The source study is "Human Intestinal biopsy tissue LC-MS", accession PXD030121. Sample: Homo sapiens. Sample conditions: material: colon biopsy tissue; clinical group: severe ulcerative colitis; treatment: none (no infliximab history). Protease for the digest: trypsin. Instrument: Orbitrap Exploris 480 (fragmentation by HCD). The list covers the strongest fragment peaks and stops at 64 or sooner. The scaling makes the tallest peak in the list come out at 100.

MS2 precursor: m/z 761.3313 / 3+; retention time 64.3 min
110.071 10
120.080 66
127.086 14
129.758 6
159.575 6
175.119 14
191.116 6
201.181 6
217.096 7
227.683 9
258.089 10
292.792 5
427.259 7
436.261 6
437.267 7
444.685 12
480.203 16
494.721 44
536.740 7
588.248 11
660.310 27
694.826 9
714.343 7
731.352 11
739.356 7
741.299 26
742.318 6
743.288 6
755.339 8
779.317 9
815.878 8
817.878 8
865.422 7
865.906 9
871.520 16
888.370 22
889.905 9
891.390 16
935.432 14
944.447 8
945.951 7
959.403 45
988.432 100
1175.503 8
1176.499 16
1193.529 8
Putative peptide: C[Carbamidomethyl]HSGEGLFAFSTPC[Carbamidomethyl]APDLC[Carbamidomethyl]R - 0.90
Formula: C96H144N28O31S3
Calculated mass: 2280.9714 Da
Precursor mass error: +0.3 ppm
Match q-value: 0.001
From protein: Docking protein 3 (DOK3, Q7L591)
Protein positions: 282-301
Protein's organism: Homo sapiens
Neutral mass: 2280.972 Da
Interpreted peaks:
110.071 10 H immonium
120.080 66 F immonium
127.086 14 unknown
129.758 6 unknown
159.575 6 unknown
175.119 14 y_1
191.116 6 unknown
201.181 6 unknown
217.096 7 unknown
227.683 9 unknown
258.089 10 int PC[Carbamidomethyl]
292.792 5 unknown
427.259 7 unknown
436.261 6 unknown
437.267 7 unknown
444.685 12 b_8++
480.203 16 b_9++
494.721 44 y_8++
536.740 7 y_9-NH3++
588.248 11 b_11-H2O++
660.310 27 y_5
694.826 9 unknown
714.343 7 unknown
731.352 11 y_6
739.356 7 unknown
741.299 26 b_7
742.318 6 unknown
743.288 6 unknown
755.339 8 precursor-H2O+++
779.317 9 unknown
815.878 8 unknown
817.878 8 unknown
865.422 7 unknown
865.906 9 unknown
871.520 16 unknown
888.370 22 b_8
889.905 9 unknown
891.390 16 y_7
935.432 14 unknown
944.447 8 unknown
945.951 7 unknown
959.403 45 b_9
988.432 100 y_8
1175.503 8 b_11-H2O
1176.499 16 y_10
1193.529 8 unknown